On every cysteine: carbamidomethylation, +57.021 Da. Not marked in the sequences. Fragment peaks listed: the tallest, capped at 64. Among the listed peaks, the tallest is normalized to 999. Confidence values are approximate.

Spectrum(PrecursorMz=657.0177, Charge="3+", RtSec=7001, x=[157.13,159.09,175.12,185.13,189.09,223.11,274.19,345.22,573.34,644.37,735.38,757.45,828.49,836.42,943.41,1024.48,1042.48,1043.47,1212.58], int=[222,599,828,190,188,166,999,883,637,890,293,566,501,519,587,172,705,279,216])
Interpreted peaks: 644.37 = y6, 345.22 = y3, 175.12 = y1, 1042.48 = b10, 573.34 = y5, 943.41 = b9, 757.45 = y7, 828.49 = y8, 157.13 = internal LA-CO, 1212.58 = b12, 185.13 = internal LA
Peptide call: EGADRLADDVVAIALDGLR
Posterior probability: 60%
Alternatives: EGADRLADDVVALALDGLR (25%)

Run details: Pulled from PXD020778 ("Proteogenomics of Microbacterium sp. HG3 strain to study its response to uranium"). This one is from Microbacterium sp. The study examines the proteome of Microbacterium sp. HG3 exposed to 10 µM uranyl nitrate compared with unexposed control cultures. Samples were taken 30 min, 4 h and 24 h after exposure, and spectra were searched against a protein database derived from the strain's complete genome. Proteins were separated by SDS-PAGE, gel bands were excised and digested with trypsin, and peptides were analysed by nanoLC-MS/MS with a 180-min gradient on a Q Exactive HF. Sample conditions: strain: HG3. enzyme=trypsin. Instrument of acquisition: Q Exactive HF.